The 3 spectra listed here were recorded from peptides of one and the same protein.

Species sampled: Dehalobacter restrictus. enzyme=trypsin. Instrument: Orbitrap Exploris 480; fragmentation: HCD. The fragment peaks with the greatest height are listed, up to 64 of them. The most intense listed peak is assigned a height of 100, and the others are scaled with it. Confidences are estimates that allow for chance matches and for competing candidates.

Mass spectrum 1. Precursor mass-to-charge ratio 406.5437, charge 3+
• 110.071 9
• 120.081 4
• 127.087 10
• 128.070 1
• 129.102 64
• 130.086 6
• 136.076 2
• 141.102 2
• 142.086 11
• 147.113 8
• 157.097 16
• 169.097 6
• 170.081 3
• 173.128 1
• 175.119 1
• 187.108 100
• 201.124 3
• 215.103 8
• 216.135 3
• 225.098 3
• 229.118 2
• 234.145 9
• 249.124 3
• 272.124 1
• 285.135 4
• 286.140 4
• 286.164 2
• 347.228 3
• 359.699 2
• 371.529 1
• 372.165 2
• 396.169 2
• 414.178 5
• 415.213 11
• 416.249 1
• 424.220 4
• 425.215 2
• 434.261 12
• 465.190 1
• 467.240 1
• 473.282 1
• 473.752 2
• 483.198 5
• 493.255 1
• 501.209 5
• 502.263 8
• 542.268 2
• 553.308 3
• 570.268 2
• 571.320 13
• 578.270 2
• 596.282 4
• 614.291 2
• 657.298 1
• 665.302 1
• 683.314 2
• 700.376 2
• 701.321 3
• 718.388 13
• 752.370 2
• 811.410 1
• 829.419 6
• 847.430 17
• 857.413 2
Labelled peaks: 147.113 y(1), 234.145 y(2), 347.228 y(3), 434.261 y(4), 571.320 y(5), 286.164 y(5)++, 718.388 y(6), 359.699 y(6)++, 847.430 y(7), 424.220 y(7)++, 473.752 y(8)++, 502.263 y(9)++, 215.103 b(2), 272.124 b(3), 129.102 y(1)-H2O, 130.086 y(1)-NH3, 216.135 y(2)-H2O, 416.249 y(4)-H2O, 553.308 y(5)-H2O, 700.376 y(6)-H2O, 829.419 y(7)-H2O, 415.213 y(7)-H2O++, 493.255 y(9)-H2O++, 187.108 a(2), 157.097 internal-VG, 173.128 internal-SL-CO, 201.124 internal-SL, 225.098 internal-HS, 229.118 internal-VE, 285.135 internal-FH, 286.140 internal-GVE, 372.165 internal-FHS, 396.169 internal-EFH-H2O, 414.178 internal-EFH, 425.215 internal-HSLS, 501.209 internal-EFHS, 110.071 H immonium, 120.081 F immonium
Sequence: DVGVEFHSLSK
Chance of being right: 99%

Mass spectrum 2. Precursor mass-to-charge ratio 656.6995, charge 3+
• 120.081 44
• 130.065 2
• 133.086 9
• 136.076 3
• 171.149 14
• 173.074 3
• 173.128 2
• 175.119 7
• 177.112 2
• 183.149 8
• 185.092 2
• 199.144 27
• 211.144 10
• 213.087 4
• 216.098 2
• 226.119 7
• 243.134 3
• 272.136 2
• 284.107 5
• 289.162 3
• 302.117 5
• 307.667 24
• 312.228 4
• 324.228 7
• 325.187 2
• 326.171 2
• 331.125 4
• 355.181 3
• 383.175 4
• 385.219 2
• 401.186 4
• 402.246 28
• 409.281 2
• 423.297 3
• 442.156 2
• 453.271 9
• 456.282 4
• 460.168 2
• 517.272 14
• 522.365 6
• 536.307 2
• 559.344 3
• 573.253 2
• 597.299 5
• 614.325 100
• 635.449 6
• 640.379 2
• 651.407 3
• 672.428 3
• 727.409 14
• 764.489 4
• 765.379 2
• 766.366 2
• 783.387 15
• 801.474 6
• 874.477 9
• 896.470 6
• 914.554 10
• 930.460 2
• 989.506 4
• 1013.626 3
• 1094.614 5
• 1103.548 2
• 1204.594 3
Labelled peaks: 175.119 y(1), 289.162 y(2), 402.246 y(3), 517.272 y(4), 614.325 y(5), 307.667 y(5)++, 727.409 y(6), 874.477 y(7), 989.506 y(8), 1103.548 y(9), 1204.594 y(10), 199.144 b(2), 312.228 b(3), 409.281 b(4), 522.365 b(5), 635.449 b(6), 764.489 b(7), 1094.614 b(10), 272.136 y(2)-NH3, 385.219 y(3)-NH3, 597.299 y(5)-NH3, 171.149 a(2), 183.149 internal-LP-CO, 185.092 internal-PD-CO, 211.144 internal-LP, 213.087 internal-PD, 216.098 internal-TN, 243.134 internal-LE, 324.228 internal-LPL, 326.171 internal-LPD, 331.125 internal-TND, 423.297 internal-VLPL, 453.271 internal-PLLE, 460.168 internal-ETND, 120.081 F immonium
Sequence: VVLPLLETNDFLPDLNR
Chance of being right: 99%

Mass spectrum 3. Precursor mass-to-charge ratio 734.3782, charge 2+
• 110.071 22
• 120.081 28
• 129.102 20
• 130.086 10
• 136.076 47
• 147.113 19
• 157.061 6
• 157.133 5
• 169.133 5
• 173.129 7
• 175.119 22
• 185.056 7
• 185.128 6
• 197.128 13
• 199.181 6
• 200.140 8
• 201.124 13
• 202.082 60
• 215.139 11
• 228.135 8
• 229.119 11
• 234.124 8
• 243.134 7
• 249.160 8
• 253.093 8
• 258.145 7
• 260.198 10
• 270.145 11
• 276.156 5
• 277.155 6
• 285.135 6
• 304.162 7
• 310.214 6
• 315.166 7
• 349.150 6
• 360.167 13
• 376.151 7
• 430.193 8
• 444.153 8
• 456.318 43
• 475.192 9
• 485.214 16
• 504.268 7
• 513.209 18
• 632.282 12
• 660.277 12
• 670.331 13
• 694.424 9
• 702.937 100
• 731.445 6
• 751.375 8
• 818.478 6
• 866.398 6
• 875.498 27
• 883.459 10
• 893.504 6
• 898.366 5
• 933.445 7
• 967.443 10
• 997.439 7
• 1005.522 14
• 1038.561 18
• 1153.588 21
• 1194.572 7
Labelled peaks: 147.113 y(1), 260.198 y(2), 456.318 y(4), 731.445 y(6), 818.478 y(7), 875.498 y(8), 1038.561 y(9), 1153.588 y(10), 202.082 b(2), 315.166 b(3), 430.193 b(4), 129.102 y(1)-H2O, 130.086 y(1)-NH3, 185.056 b(2)-NH3, 310.214 internal-PVL, 120.081 F immonium, 136.076 Y immonium
Sequence: SNIDYGSFQPVLK
Chance of being right: 99%

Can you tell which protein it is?
Aminotransferase class I/II-fold pyridoxal phosphate-dependent enzyme (GQ588_06330, A0A857DIH8).

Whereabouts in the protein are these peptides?
VVLPLLETNDFLPDLNR (141-157), DVGVEFHSLSK (228-238), SNIDYGSFQPVLK (265-277).

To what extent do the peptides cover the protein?
That is 41 of 389 residues, so 11%.